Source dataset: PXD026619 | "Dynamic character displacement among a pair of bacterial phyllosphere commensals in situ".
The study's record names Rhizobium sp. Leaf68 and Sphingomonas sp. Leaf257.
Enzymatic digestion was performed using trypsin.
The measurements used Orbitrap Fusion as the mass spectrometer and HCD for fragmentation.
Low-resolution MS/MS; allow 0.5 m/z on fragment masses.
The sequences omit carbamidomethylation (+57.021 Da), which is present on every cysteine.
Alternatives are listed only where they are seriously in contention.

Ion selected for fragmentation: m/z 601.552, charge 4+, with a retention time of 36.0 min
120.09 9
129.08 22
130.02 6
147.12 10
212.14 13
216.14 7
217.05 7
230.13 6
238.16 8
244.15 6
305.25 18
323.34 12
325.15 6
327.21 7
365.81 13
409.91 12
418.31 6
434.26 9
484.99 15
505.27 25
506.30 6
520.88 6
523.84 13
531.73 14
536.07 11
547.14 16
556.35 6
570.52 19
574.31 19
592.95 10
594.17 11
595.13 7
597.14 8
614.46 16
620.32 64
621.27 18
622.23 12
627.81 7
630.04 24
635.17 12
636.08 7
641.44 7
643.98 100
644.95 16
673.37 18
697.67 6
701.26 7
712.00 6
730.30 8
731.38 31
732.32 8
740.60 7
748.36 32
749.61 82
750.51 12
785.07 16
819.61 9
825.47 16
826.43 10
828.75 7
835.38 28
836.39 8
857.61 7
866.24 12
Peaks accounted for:
643.98: b11²⁺
749.61: b13²⁺
620.32: y6
748.36: y7
731.38: y7-NH3
835.38: y8
505.27: y5
129.08: y1-H2O
574.31: b5
570.52: b10²⁺
621.27: y6 M+1
305.25: y3
673.37: b6
785.07: b14²⁺
866.24: y16²⁺
147.12: y1
819.61: b15-H2O²⁺
434.26: y4
120.09: F immonium
732.32: y7-NH3 M+1
597.14: precursor-H2O⁴⁺
836.39: y8 M+1
327.21: b3-H2O
520.88: b9²⁺
556.35: b5-H2O
506.30: y5 M+1
Match: TDKTQVPNRVFPNASQDAESAK - secure
Formula: C101H163N31O37 | Precursor neutral mass: 2402.179 Da | Residues the ladder does not order: T1-Q5, P7-R9, P12-N13, S20-A21